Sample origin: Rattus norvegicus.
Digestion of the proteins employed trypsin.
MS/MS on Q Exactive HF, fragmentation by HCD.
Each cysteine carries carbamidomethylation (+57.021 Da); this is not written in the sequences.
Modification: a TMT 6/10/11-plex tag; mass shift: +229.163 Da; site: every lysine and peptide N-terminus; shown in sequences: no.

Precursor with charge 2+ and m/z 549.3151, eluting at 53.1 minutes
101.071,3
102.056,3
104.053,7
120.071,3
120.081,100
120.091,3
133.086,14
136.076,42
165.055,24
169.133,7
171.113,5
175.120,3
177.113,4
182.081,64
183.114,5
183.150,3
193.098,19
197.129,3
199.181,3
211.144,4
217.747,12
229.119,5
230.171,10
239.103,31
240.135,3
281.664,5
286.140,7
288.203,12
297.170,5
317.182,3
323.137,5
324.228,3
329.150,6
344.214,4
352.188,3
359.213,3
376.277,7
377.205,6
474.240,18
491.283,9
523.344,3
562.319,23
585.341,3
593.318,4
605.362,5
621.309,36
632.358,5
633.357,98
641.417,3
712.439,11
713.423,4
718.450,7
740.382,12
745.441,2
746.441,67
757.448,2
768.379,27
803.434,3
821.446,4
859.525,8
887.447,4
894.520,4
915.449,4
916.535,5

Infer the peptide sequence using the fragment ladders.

A precursor at m/z 549.3151 with charge 2+ means a neutral mass of 1096.616 Da.

With water plus a proton (19.018) as the starting point, the y ladder from the C-terminus reads:
y1 182.081: +163.063 = Y
y2 239.103: +57.022 = G
y3 352.188: +113.085 = L/I
Spacing between the final y ion and MH+: 745.43 = an unassigned stretch

b ions in order from the N-terminus, measured from a proton (1.007):
b1 344.214: +343.207 = N with the terminal +229.16
b2 491.283: +147.069 = F
b3 562.319: +71.036 = A
b4 633.357: +71.038 = A
b5 746.441: +113.084 = L/I
b6 859.525: +113.084 = L/I
Final b -> MH+ less water: 220.09 = a gap (could be G + Y, in either order)

The peptide that matches is NFAALLGY, with a calculated mass of 1096.612 Da. The mass differences alone cannot distinguish L from I.

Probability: 99%
Fragment ions:
| m/z | ion |
|---|---|
| 120.081 | F immonium |
| 633.357 | b4 |
| 746.441 | b5 |
| 182.081 | y1 |
| 136.076 | Y immonium |
| 239.103 | y2 |
| 562.319 | b3 |
| 230.171 | cleaved tag |
| 491.283 | b2 |
| 859.525 | b6 |
| 718.450 | a5 |
| 171.113 | internal-LG |
| 605.362 | a4 |
| 344.214 | b1 |
| 352.188 | y3 |